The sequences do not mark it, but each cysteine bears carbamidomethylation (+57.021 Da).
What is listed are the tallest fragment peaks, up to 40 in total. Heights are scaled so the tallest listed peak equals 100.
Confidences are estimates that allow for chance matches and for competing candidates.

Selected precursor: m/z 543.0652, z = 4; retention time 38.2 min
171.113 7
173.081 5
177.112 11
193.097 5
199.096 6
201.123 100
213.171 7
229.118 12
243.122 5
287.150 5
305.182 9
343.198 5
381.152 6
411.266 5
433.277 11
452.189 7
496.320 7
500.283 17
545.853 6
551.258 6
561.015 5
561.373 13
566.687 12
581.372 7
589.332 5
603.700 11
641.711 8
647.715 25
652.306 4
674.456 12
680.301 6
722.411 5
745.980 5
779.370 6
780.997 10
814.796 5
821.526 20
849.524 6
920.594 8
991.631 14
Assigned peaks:
AV internal: 171.113
a2: 201.123
b2: 229.118
y3: 305.182
DQH internal: 381.152
y7 2+: 411.266
y4: 433.277
DQHA internal: 452.189
y9 2+: 496.320
y10 2+: 545.853
y5: 561.373
y16 3+: 566.687
y11 2+: 581.372
y18 3+: 647.715
a6: 652.306
y6: 674.456
b6: 680.301
b7: 779.370
y15 2+: 780.997
y7: 821.526
y16 2+: 849.524
y8: 920.594
y9: 991.631
Possible sequences: {"DIDQHAVTKAVAVFLKKTGK": "99%"}
Molecular formula: C98H165N27O28 | Monoisotopic mass: 2168.2317 Da | Bond coverage: 14 of 19 | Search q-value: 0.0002 | From protein: Small ribosomal subunit protein eS19A (RpS19a, P39018) | Neutral mass: 2168.232 Da | Residues whose order the peaks leave open: D1-I2, D3-Q4, T8-K9, T18-K20

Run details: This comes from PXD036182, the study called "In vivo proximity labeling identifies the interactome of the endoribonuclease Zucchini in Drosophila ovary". Origin (species): Drosophila melanogaster. Recorded for this sample: material: ovary; extract: streptavidin-enriched biotinylated peptides. The sample was digested using trypsin. The mass spectrometer used was Orbitrap Eclipse, with HCD as the fragmentation method.